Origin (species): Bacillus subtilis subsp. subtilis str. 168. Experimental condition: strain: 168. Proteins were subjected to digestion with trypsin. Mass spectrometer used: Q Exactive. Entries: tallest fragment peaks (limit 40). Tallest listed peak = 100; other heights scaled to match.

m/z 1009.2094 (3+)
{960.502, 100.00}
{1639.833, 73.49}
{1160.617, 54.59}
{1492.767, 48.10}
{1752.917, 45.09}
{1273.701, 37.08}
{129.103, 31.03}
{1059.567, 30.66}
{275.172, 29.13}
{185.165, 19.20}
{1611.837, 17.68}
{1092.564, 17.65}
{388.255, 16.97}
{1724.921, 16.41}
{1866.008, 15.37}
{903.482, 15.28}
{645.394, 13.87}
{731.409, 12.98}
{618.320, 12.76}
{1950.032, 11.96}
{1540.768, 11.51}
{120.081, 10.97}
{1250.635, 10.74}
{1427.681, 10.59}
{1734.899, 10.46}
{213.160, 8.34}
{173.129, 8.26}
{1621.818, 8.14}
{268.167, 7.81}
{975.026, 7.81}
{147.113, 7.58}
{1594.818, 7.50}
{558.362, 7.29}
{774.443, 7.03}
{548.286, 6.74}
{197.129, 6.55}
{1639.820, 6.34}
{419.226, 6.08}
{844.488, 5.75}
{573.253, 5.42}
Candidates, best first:
#1 VLKEENIEHGTIEFIITVGEESGLIGAK (very strong, 99%)
PTMs: none
Formula: C135H221N33O45
Precursor mass error: +1.5 ppm
Intensity explained: 86%
Bonds covered: 16 of 27
Protein's organism: Bacillus subtilis
Residues whose order the peaks leave open: V1-L2, K3-H9, G10-T11, I12-E13, G23-L24, G26-A27
Labelled peaks: y10+ = 960.502 | b14+ = 1639.833 | y12+ = 1160.617 | b13+ = 1492.767 | b15+ = 1752.917 | y13+ = 1273.701 | y1-H2O+ = 129.103 | y11+ = 1059.567 | y3+ = 275.172 | a2+ = 185.165 | a14+ = 1611.837 | b9+ = 1092.564 | y4+ = 388.255 | a15+ = 1724.921 | b16+ = 1866.008 | y9+ = 903.482 | y7+ = 645.394 | b17-NH3+ = 1950.032 | imm F = 120.081 | b11+ = 1250.635 | b15-H2O+ = 1734.899 | b2+ = 213.160 | b14-H2O+ = 1621.818 | b17-H2O++ = 975.026 | y1+ = 147.113 | y6+ = 558.362 | y8+ = 774.443